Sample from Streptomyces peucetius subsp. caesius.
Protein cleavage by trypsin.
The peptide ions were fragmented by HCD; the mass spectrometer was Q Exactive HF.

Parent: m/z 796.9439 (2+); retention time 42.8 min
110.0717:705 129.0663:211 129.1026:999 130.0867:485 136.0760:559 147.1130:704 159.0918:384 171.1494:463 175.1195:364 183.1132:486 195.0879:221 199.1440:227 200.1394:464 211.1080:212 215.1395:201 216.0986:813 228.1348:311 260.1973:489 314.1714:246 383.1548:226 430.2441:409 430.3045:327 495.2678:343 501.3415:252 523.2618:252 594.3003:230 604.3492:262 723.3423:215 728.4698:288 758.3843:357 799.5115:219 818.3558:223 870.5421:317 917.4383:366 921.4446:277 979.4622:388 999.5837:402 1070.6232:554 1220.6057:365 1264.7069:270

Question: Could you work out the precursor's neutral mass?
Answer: 1591.873 Da = 2 × (m/z − 1.00728).

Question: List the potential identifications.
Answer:
* TNIGHAEAAGGIAGLIK: probable, 85%
* TNIGHAEAAGGLAGLIK: unlikely, 15%

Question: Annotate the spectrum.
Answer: 147.1130 y1; 260.1973 y2; 430.3045 y4; 501.3415 y5; 728.4698 y8; 799.5115 y9; 870.5421 y10; 999.5837 y11; 1070.6232 y12; 604.3492 y13++; 1264.7069 y14; 216.0986 b2; 523.2618 b5; 594.3003 b6; 723.3423 b7; 979.4622 b11; 1220.6057 b14; 129.1026 y1-H2O; 130.0867 y1-NH3; 495.2678 a5; 129.0663 internal-AG; 195.0879 internal-GH; 200.1394 internal-NI-CO; 228.1348 internal-NI; 110.0717 imm(H)

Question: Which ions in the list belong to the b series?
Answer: b2, b5, b6, b7, b11 and b14.

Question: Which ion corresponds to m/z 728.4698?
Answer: Ion: y8. m/z: 728.4698. Corresponds to the last 8 residues (GGIAGLIK), charge 1+.